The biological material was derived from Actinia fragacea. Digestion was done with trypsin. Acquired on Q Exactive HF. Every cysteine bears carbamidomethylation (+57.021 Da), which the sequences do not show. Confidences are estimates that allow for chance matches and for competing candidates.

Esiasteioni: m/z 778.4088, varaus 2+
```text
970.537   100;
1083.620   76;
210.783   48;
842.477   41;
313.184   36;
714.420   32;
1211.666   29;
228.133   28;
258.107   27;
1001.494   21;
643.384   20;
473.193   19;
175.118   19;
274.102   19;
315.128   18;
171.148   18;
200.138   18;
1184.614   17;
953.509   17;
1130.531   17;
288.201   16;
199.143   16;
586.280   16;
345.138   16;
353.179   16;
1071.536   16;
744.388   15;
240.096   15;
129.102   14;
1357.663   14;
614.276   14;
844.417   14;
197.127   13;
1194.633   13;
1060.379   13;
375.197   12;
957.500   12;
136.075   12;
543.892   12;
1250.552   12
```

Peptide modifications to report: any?
No, none to report.

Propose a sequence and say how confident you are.
GTDAQIQQAQNLIR
Posterior probability: 0.90

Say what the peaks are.
175.118 = y1 | 200.138 = int NL-CO | 228.133 = int NL | 274.102 = b3 | 288.201 = y2 | 313.184 = int AQI | 315.128 = int DAQ | 345.138 = b4 | 473.193 = b5 | 586.280 = b6 | 643.384 = y5 | 714.420 = y6 | 842.477 = y7 | 953.509 = y8-NH3 | 970.537 = y8 | 1083.620 = y9 | 1211.666 = y10

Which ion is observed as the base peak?
Peak m/z 970.537 -> y8: the last 8 residues (QQAQNLIR), charge 1+.

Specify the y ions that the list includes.
y1, y2, y5, y6, y7, y8, y9 and y10.

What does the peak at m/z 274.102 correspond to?
m/z 274.102 is due to b3, that is, the first 3 residues (GTD), charge 1+.

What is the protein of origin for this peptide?
Far upstream element-binding protein 3-like isoform X1 (LOC116290080, A0A6P8H924, Actinia tenebrosa), residues 445 to 458.